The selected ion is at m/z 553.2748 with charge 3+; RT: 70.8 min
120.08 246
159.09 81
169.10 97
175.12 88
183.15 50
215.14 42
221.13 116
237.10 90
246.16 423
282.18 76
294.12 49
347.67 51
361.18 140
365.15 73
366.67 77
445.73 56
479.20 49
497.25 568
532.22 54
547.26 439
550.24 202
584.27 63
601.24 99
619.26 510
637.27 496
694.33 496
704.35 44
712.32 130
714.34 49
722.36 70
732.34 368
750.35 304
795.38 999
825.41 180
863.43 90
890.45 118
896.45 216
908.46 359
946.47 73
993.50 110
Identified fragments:
- 795.38: y6
- 619.26: b8-H2O
- 637.27: b8
- 694.33: y5
- 547.26: y4
- 246.16: y2
- 732.34: b9-H2O
- 908.46: y7
- 750.35: b9
- 120.08: immonium F
- 550.24: b7
- 361.18: y3
- 890.45: y7-H2O
- 237.10: b2
- 863.43: b10
- 175.12: y1
- 159.09: immonium W
- 366.67: b9-H2O(2+)
- 365.15: b4
- 946.47: b11-H2O
- 722.36: a9
- 445.73: y7-H2O(2+)
- 532.22: b7-H2O
- 347.67: y5(2+)
- 479.20: b6
- 294.12: b3
- 215.14: int LT
Peptide call: (ac)-GHGAGGASILTFWDAR
ID confidence: 0.99
PTMs: acetylation on the N-terminus; Formula: C74H108N22O22; Monoisotopic mass: 1656.8009 Da; Precursor mass error: +1.0 ppm; Share of listed intensity explained: 77%; Cleavages seen: 13 of 15; Precursor neutral mass: 1656.803 Da

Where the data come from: The sample material stems from Homo sapiens. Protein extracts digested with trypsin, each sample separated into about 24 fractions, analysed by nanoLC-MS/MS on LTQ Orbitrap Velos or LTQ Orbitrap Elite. The enzyme used for digestion was trypsin. Fragmentation mode: HCD.